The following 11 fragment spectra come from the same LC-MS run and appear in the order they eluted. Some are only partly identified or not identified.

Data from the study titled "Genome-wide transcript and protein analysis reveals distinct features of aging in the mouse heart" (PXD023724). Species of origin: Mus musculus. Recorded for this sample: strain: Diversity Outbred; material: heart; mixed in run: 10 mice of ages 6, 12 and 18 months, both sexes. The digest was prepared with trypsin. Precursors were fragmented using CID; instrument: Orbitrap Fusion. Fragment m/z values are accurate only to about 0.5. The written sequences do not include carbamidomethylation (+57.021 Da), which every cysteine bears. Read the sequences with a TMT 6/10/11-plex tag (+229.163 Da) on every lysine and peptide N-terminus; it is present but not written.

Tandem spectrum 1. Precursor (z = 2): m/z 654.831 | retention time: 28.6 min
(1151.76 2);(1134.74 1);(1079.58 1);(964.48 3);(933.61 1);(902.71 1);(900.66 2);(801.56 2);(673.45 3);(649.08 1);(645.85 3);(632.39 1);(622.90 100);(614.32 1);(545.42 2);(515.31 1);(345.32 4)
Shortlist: {"DSLQQM[Oxidation]WR": 0.90}
What each peak is:
(1151.76 2) [none];(1134.74 1) [b7];(1079.58 1) [none];(964.48 3) [y7];(933.61 1) [none];(902.71 1) [none];(900.66 2) [none];(801.56 2) [b5];(673.45 3) [b4];(649.08 1) [none];(645.85 3) [precursor-H2O 2+];(632.39 1) [none];(622.90 100) [none];(614.32 1) [none];(545.42 2) [b3];(515.31 1) [none];(345.32 4) [b1]

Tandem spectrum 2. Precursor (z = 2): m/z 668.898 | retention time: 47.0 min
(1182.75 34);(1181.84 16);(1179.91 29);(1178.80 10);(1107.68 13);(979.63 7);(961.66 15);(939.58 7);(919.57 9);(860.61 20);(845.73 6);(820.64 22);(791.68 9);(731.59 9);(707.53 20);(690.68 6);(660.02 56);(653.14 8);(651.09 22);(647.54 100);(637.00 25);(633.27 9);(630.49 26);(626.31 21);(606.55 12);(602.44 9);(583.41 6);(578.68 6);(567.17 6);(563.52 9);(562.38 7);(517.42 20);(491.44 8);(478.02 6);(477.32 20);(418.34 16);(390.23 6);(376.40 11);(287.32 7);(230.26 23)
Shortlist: {"GMVITETK": 0.99}
What each peak is:
(1182.75 34) [none];(1181.84 16) [none];(1179.91 29) [none];(1178.80 10) [none];(1107.68 13) [none];(979.63 7) [none];(961.66 15) [b7];(939.58 7) [none];(919.57 9) [y6];(860.61 20) [b6];(845.73 6) [none];(820.64 22) [y5];(791.68 9) [none];(731.59 9) [b5];(707.53 20) [y4];(690.68 6) [none];(660.02 56) [precursor-H2O 2+];(653.14 8) [none];(651.09 22) [none];(647.54 100) [none];(637.00 25) [none];(633.27 9) [none];(630.49 26) [b4];(626.31 21) [none];(606.55 12) [y3];(602.44 9) [none];(583.41 6) [none];(578.68 6) [none];(567.17 6) [none];(563.52 9) [none];(562.38 7) [none];(517.42 20) [b3];(491.44 8) [none];(478.02 6) [none];(477.32 20) [y2];(418.34 16) [b2];(390.23 6) [a2];(376.40 11) [y1];(287.32 7) [b1];(230.26 23) [none]

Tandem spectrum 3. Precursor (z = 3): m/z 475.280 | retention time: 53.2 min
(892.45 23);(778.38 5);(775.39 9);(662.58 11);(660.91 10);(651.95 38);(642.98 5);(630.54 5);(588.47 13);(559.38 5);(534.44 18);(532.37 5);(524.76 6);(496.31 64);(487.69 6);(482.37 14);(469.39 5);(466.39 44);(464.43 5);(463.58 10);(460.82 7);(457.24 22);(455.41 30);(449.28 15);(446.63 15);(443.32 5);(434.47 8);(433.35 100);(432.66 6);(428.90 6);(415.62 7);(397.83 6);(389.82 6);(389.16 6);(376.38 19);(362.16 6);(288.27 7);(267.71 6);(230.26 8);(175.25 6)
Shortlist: {"DREFITGK": 0.70}
What each peak is:
(892.45 23) [none];(778.38 5) [none];(775.39 9) [none];(662.58 11) [none];(660.91 10) [none];(651.95 38) [none];(642.98 5) [none];(630.54 5) [none];(588.47 13) [none];(559.38 5) [none];(534.44 18) [y3];(532.37 5) [none];(524.76 6) [b7 2+];(496.31 64) [b6 2+];(487.69 6) [none];(482.37 14) [none];(469.39 5) [none];(466.39 44) [none];(464.43 5) [none];(463.58 10) [none];(460.82 7) [none];(457.24 22) [none];(455.41 30) [none];(449.28 15) [none];(446.63 15) [none];(443.32 5) [none];(434.47 8) [y2 iso1];(433.35 100) [y2];(432.66 6) [none];(428.90 6) [none];(415.62 7) [none];(397.83 6) [y5 2+];(389.82 6) [none];(389.16 6) [none];(376.38 19) [y1];(362.16 6) [none];(288.27 7) [none];(267.71 6) [y3 2+];(230.26 8) [none];(175.25 6) [none]

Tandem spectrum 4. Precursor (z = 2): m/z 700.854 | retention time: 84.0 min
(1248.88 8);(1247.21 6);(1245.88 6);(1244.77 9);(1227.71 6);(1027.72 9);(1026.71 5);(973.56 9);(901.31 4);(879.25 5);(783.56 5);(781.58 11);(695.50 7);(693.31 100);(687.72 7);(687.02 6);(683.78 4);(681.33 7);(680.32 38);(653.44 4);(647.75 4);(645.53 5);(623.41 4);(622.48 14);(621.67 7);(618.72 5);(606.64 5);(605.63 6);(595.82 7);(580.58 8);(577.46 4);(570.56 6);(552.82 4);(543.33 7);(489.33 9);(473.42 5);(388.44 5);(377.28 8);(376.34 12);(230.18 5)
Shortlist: unidentified

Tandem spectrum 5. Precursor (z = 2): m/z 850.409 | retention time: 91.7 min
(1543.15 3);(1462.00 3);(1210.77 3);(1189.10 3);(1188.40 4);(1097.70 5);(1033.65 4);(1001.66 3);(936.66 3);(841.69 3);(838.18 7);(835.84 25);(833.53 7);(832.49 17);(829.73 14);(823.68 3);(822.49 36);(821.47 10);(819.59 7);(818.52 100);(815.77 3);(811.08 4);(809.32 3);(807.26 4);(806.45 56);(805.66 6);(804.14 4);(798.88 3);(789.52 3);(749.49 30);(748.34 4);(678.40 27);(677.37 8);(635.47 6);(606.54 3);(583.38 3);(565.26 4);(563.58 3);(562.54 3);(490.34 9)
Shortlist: {"MEIWM[Oxidation]ENFAQR": 0.90}
What each peak is:
(1543.15 3) [none];(1462.00 3) [none];(1210.77 3) [y9];(1189.10 3) [none];(1188.40 4) [none];(1097.70 5) [y8];(1033.65 4) [none];(1001.66 3) [none];(936.66 3) [b5];(841.69 3) [precursor-H2O 2+];(838.18 7) [none];(835.84 25) [none];(833.53 7) [none];(832.49 17) [none];(829.73 14) [none];(823.68 3) [none];(822.49 36) [none];(821.47 10) [none];(819.59 7) [none];(818.52 100) [none];(815.77 3) [none];(811.08 4) [none];(809.32 3) [none];(807.26 4) [none];(806.45 56) [none];(805.66 6) [none];(804.14 4) [none];(798.88 3) [none];(789.52 3) [b4];(749.49 30) [none];(748.34 4) [none];(678.40 27) [none];(677.37 8) [none];(635.47 6) [y5];(606.54 3) [none];(583.38 3) [none];(565.26 4) [none];(563.58 3) [none];(562.54 3) [none];(490.34 9) [b2]

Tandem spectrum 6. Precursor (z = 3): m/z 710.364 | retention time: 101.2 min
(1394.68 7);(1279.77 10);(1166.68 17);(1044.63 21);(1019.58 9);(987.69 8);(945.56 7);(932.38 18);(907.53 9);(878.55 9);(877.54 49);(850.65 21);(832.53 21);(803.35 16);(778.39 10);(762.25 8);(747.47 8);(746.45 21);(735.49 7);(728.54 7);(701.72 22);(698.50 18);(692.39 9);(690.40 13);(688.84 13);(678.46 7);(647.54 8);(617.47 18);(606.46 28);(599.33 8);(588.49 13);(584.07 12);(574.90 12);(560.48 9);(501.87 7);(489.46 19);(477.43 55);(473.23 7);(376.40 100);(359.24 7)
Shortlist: {"GCLSVGESFLDEETK": 0.99}
What each peak is:
(1394.68 7) [b11];(1279.77 10) [b10];(1166.68 17) [b9];(1044.63 21) [none];(1019.58 9) [b8];(987.69 8) [none];(945.56 7) [y6-H2O];(932.38 18) [none];(907.53 9) [none];(878.55 9) [none];(877.54 49) [b14 2+];(850.65 21) [y5];(832.53 21) [y5-H2O];(803.35 16) [none];(778.39 10) [none];(762.25 8) [none];(747.47 8) [b5 iso1];(746.45 21) [b5];(735.49 7) [y4];(728.54 7) [b5-H2O];(701.72 22) [none];(698.50 18) [none];(692.39 9) [y10 2+];(690.40 13) [none];(688.84 13) [none];(678.46 7) [none];(647.54 8) [b4];(617.47 18) [none];(606.46 28) [y3];(599.33 8) [y8 2+];(588.49 13) [y3-H2O];(584.07 12) [b9 2+];(574.90 12) [b9-H2O 2+];(560.48 9) [b3];(501.87 7) [none];(489.46 19) [none];(477.43 55) [y2];(473.23 7) [none];(376.40 100) [y1];(359.24 7) [none]

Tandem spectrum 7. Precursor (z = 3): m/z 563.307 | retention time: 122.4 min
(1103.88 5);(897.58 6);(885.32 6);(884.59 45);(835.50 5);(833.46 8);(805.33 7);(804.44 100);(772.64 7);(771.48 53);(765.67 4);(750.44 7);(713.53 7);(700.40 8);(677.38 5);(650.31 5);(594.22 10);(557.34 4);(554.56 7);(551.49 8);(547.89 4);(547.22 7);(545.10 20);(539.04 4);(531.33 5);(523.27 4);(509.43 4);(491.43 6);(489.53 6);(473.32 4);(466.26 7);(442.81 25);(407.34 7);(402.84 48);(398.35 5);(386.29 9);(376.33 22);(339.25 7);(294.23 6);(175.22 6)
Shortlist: {"LEVEALPLQMCR": 0.99}
What each peak is:
(1103.88 5) [none];(897.58 6) [none];(885.32 6) [none];(884.59 45) [b6];(835.50 5) [none];(833.46 8) [none];(805.33 7) [y6 iso1];(804.44 100) [y6];(772.64 7) [b5 iso1];(771.48 53) [b5];(765.67 4) [none];(750.44 7) [none];(713.53 7) [none];(700.40 8) [b4];(677.38 5) [b10 2+];(650.31 5) [none];(594.22 10) [y4];(557.34 4) [precursor-H2O 3+];(554.56 7) [none];(551.49 8) [none];(547.89 4) [b8 2+];(547.22 7) [none];(545.10 20) [none];(539.04 4) [b8-H2O 2+];(531.33 5) [none];(523.27 4) [none];(509.43 4) [none];(491.43 6) [b7 2+];(489.53 6) [none];(473.32 4) [none];(466.26 7) [y3];(442.81 25) [b6 2+];(407.34 7) [none];(402.84 48) [y6 2+];(398.35 5) [none];(386.29 9) [b5 2+];(376.33 22) [none];(339.25 7) [none];(294.23 6) [none];(175.22 6) [y1]

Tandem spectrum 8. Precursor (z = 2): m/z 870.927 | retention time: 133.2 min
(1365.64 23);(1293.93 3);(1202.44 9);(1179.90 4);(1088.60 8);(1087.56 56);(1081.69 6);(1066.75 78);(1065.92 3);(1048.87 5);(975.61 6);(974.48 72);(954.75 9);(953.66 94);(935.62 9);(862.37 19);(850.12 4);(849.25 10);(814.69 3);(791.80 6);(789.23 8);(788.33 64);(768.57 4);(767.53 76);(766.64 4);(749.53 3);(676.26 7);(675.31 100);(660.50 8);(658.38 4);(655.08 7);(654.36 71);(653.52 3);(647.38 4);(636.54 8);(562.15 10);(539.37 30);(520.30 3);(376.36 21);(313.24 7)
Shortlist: unidentified

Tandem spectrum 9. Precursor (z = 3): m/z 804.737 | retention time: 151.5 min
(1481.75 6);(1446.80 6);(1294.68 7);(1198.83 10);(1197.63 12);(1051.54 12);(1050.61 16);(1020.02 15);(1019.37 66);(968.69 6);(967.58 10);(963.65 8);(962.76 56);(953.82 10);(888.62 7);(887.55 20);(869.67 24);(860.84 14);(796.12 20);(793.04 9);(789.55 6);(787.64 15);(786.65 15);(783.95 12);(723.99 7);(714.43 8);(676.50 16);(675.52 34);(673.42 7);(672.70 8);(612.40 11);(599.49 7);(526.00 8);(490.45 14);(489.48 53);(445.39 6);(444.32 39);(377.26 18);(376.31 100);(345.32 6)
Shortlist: {"DVPASGMYFM[Oxidation]TYEWLK": 0.99}
What each peak is:
(1481.75 6) [none];(1446.80 6) [none];(1294.68 7) [none];(1198.83 10) [b9 iso1];(1197.63 12) [b9];(1051.54 12) [b8 iso1];(1050.61 16) [b8];(1020.02 15) [none];(1019.37 66) [b15 2+];(968.69 6) [y5 iso1];(967.58 10) [y5];(963.65 8) [none];(962.76 56) [b14 2+];(953.82 10) [none];(888.62 7) [b7 iso1];(887.55 20) [b7];(869.67 24) [b13 2+];(860.84 14) [none];(796.12 20) [b12-H2O 2+];(793.04 9) [none];(789.55 6) [none];(787.64 15) [none];(786.65 15) [none];(783.95 12) [none];(723.99 7) [none];(714.43 8) [b11-H2O 2+];(676.50 16) [y3 iso1];(675.52 34) [y3];(673.42 7) [none];(672.70 8) [none];(612.40 11) [b4];(599.49 7) [b9 2+];(526.00 8) [b8 2+];(490.45 14) [y2 iso1];(489.48 53) [y2];(445.39 6) [b2 iso1];(444.32 39) [b2];(377.26 18) [y1 iso1];(376.31 100) [y1];(345.32 6) [b1]

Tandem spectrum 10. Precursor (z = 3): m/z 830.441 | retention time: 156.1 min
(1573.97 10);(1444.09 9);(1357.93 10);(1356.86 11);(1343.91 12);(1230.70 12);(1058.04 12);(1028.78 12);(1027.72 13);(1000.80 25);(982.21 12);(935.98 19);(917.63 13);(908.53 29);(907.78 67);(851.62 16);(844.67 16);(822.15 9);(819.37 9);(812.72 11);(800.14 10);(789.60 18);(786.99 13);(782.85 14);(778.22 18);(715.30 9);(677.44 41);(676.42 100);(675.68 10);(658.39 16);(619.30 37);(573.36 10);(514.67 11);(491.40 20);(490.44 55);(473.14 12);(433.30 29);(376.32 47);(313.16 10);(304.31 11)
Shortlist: unassigned

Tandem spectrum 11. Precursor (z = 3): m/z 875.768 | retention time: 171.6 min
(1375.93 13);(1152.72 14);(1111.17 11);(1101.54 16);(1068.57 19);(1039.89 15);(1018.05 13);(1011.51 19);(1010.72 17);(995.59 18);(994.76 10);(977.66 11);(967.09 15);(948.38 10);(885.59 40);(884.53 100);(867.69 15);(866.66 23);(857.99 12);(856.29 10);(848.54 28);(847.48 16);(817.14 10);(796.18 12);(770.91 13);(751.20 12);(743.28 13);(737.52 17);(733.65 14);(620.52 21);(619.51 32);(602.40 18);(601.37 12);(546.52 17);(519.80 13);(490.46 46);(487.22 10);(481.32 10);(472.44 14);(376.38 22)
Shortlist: {"YAGESFPGIYDAMFDIENK": 0.90}
What each peak is:
(1375.93 13) [none];(1152.72 14) [none];(1111.17 11) [none];(1101.54 16) [none];(1068.57 19) [b17 2+];(1039.89 15) [none];(1018.05 13) [none];(1011.51 19) [none];(1010.72 17) [none];(995.59 18) [none];(994.76 10) [y6];(977.66 11) [y6-NH3];(967.09 15) [none];(948.38 10) [none];(885.59 40) [b6 iso1];(884.53 100) [b6];(867.69 15) [none];(866.66 23) [none];(857.99 12) [none];(856.29 10) [none];(848.54 28) [none];(847.48 16) [y5];(817.14 10) [none];(796.18 12) [none];(770.91 13) [none];(751.20 12) [b12 2+];(743.28 13) [none];(737.52 17) [b5];(733.65 14) [none];(620.52 21) [none];(619.51 32) [y3];(602.40 18) [y3-NH3];(601.37 12) [y3-H2O];(546.52 17) [none];(519.80 13) [none];(490.46 46) [y2];(487.22 10) [none];(481.32 10) [none];(472.44 14) [y2-H2O];(376.38 22) [y1]